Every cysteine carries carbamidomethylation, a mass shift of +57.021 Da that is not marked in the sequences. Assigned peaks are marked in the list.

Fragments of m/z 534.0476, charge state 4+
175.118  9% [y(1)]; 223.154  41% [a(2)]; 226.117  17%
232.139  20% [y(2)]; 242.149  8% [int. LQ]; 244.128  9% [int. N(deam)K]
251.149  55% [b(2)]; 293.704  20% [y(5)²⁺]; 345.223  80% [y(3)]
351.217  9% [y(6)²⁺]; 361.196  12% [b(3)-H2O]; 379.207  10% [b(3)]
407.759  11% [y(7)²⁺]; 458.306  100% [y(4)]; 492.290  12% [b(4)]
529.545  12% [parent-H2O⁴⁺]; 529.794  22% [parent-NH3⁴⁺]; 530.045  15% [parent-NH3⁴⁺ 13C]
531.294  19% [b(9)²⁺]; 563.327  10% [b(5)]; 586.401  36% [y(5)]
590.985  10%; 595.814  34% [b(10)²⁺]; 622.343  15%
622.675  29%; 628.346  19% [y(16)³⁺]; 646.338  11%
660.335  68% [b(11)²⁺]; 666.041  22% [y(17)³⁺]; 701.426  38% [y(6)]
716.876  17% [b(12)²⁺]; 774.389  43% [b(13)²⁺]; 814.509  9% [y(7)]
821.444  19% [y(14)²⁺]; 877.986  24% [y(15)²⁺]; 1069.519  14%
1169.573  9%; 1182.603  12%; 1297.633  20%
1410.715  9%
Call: HLQLAIRNDEELN(deam)KLLGR 99%
Modifications: deamidation on N13
Formula: C92H157N29O29
Monoisotopic mass: 2132.1702 Da
Precursor mass error: -4.2 ppm
Intensity explained: 85%
Cleavages seen: 14 of 17
Precursor neutral mass: 2132.161 Da
Stretches of unproven order: I6-D9

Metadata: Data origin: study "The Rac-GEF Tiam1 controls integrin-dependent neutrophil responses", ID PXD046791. In terms of species, the sample is from Mus musculus. Recorded for this sample: material: neutrophils; treatment: fMLP; bait GST-Rac1-G15A; extract: GST-Rac1-G15A pull-down, high-pH reversed-phase fractions. The digestion used trypsin. Instrument: Orbitrap Fusion Lumos, HCD.